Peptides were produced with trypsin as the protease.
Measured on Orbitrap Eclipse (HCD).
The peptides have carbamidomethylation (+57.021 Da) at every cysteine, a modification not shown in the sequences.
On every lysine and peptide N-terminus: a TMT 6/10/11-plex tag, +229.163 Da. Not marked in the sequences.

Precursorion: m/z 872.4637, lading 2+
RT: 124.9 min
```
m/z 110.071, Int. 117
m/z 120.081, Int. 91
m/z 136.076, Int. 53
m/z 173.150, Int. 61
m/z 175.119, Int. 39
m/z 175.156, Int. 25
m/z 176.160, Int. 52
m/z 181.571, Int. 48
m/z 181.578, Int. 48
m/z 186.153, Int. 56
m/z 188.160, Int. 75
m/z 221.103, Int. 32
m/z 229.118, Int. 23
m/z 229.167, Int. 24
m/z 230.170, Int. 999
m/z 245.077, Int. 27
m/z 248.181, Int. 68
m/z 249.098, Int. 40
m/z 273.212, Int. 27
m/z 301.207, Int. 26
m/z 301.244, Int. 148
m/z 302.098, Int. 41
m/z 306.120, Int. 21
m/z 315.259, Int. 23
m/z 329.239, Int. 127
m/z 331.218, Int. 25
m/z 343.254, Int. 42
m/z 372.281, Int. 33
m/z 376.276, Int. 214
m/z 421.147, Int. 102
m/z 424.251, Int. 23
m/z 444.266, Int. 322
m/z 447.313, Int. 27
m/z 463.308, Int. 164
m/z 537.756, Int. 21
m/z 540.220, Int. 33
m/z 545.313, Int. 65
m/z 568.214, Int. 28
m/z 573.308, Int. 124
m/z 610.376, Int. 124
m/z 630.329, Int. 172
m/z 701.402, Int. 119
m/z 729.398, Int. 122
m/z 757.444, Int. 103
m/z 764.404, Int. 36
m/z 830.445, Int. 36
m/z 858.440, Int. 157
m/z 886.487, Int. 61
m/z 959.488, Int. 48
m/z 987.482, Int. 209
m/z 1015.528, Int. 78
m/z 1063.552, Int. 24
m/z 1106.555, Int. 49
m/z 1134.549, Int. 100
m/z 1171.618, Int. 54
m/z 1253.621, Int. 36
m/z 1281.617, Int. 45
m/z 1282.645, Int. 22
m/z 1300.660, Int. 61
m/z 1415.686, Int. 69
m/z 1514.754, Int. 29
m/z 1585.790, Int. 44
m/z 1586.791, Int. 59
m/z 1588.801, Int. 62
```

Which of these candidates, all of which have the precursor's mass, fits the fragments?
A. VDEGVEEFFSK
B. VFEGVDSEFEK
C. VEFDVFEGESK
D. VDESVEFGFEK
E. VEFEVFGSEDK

Answer: A
Matches (b and y ions) = 18 for A, 3 for B, 5 for C, 7 for D and 5 for E.

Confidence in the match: 99%
Assignments: 376.276 = y1, 463.308 = y2, 610.376 = y3, 757.444 = y4, 886.487 = y5, 1015.528 = y6, 1171.618 = y8, 1300.660 = y9, 1415.686 = y10, 329.239 = b1, 444.266 = b2, 573.308 = b3, 630.329 = b4, 729.398 = b5, 858.440 = b6, 987.482 = b7, 1134.549 = b8, 1281.617 = b9, 1282.645 = y9-H2O, 301.244 = a1, 545.313 = a3, 701.402 = a5, 830.445 = a6, 959.488 = a7, 1106.555 = a8, 1253.621 = a9, 229.118 = int VE, 245.077 = int DE, 302.098 = int DEG, 120.081 = imm F, 230.170 = tag ion